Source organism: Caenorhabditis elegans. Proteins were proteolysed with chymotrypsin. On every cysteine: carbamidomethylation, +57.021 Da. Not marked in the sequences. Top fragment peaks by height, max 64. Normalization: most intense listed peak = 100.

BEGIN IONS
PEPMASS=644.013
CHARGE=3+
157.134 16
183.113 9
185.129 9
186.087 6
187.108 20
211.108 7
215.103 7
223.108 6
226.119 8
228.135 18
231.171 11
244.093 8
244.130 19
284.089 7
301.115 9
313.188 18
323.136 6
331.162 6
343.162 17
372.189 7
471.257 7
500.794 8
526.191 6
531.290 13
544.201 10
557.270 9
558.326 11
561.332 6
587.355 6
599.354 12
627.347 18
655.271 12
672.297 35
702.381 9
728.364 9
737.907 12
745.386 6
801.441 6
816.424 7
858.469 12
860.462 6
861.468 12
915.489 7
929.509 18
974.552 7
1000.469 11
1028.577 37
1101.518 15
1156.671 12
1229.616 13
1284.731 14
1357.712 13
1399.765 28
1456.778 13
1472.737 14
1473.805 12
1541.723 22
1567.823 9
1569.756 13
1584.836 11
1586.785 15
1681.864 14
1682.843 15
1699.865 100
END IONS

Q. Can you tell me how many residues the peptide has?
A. Residue count: 18.

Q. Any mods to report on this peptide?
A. Negative.

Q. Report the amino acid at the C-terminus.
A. The residue is leucine or isoleucine (L/I).

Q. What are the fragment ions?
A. 231.171 = y2 +VL, 228.135 = b2 +LN, 343.162 = b3 +D, 471.257 = b4 +K, 599.354 = b5 +K, 858.469 = b8 +TSA, 929.509 = b9 +A, 1028.577 = b10 +V, 1156.671 = b11 +K, 1284.731 = b12 +Q, 1399.765 = b13 +D, 1456.778 = b14 +G, 1584.836 = b15 +Q, 1699.865 = b16 +D, 211.108 = b2-NH3, 1567.823 = b15-NH3, 1681.864 = b16-H2O, 1682.843 = b16-NH3, 186.087 = internal GQ, 187.108 = internal DV-CO, 215.103 = internal DV, 244.093 = internal QD, 244.130 = internal DK, 301.115 = internal QDG, 331.162 = internal TSAA, 372.189 = internal KQD

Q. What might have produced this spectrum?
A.
#1 LNDKKTSAAVKQDGQDVL | 99%